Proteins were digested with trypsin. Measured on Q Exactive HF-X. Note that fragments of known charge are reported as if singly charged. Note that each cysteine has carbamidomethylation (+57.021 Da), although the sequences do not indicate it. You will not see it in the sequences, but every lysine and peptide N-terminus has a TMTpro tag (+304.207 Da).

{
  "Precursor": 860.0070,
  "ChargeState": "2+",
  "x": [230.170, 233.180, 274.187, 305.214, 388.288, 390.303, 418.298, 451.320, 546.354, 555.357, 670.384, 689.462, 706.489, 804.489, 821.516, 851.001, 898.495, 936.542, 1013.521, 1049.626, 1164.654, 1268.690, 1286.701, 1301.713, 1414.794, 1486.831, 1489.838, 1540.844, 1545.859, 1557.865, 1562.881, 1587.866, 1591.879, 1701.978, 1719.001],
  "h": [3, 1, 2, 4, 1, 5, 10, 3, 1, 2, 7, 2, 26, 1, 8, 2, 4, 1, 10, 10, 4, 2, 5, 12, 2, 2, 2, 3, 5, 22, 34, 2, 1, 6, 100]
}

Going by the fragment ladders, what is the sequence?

The precursor's neutral mass is 1717.999 Da, given m/z 860.0070 and charge 2+.

y series, C-terminal end first, starting from the mass of water plus a proton (19.018):
y1 451.320: +432.302 = K(+304.21)
y3 706.489: +255.169 = a gap (could be R + V, in either order)
y4 821.516: +115.027 = D
y5 936.542: +115.026 = D
y6 1049.626: +113.084 = L/I
y7 1164.654: +115.028 = D
y8 1301.713: +137.059 = H
Subtract the last y ion from the whole peptide (MH+): 417.29 = L/I with the terminal +304.21

Beginning at a proton (1.007), read the b ions from the N-terminus:
b1 418.298: +417.291 = L/I with the terminal +304.21
b2 555.357: +137.059 = H
b3 670.384: +115.027 = D
b5 898.495: +228.111 = a gap (could be D + L/I, or E + V, or M + P, in either order)
b6 1013.521: +115.026 = D
b8 1268.690: +255.169 = a gap (could be R + V, in either order)
Interval from the last b ion to the full peptide (MH+ less H2O): 432.31 = K(+304.21)

That gives LHDLDD<gap 255.169>K; these steps do not settle the rest. Leu and Ile weigh the same, so both are written L.

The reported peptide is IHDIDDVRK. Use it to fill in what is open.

The gap of 255.169 is VR, calculated 255.170.
Peptide mass: 1717.997 Da (calculated).

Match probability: 99%
Explained peaks: [(305.21, "tag ion"), (390.30, "a1+"), (418.30, "b1+"), (451.32, "y1+"), (555.36, "b2+"), (670.38, "b3+"), (689.46, "y3-NH3+"), (706.49, "y3+"), (804.49, "y4-NH3+"), (821.52, "y4+"), (851.00, "parent-H2O++"), (898.50, "b5+"), (936.54, "y5+"), (1013.52, "b6+"), (1049.63, "y6+"), (1164.65, "y7+"), (1268.69, "b8+"), (1301.71, "y8+"), (1719.00, "parent+")]